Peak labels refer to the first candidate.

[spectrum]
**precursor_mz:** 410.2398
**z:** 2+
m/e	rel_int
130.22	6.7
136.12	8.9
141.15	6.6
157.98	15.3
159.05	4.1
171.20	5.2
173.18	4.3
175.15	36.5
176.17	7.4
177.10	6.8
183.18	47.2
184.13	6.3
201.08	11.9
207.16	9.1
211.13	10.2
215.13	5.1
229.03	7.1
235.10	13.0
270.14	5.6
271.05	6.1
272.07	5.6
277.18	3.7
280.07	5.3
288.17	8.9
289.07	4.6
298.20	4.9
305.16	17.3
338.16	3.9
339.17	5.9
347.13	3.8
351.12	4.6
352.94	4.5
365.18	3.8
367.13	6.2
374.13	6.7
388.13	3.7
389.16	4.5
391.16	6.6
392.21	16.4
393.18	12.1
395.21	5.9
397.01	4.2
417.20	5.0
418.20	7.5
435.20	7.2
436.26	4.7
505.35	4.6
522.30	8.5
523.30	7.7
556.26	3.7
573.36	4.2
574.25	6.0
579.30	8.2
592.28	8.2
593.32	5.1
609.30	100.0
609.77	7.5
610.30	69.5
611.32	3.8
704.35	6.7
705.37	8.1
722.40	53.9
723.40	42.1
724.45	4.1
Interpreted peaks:
175.15: y1
609.30: y5
305.16: y5(2+)
211.13: b2
374.13: b3
574.25: b5
157.98: y1-NH3
592.28: y5-NH3
556.26: b5-H2O
183.18: a2
136.12: immonium Y
Likeliest peptide: IPYSLAR
Certainty: possible, 40%
Other candidates: PLSLSFR - unlikely, 20%
More than one sequence is compatible with the scan.
Neutral mass: 818.465 Da

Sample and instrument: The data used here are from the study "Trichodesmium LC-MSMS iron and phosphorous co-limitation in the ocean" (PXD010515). Source organism: Trichodesmium erythraeum IMS101. Recorded for this sample: strain: IMS101. The digesting enzyme was trypsin. The instrument was Orbitrap Fusion. MS2 resolution: low (0.5 m/z tolerance).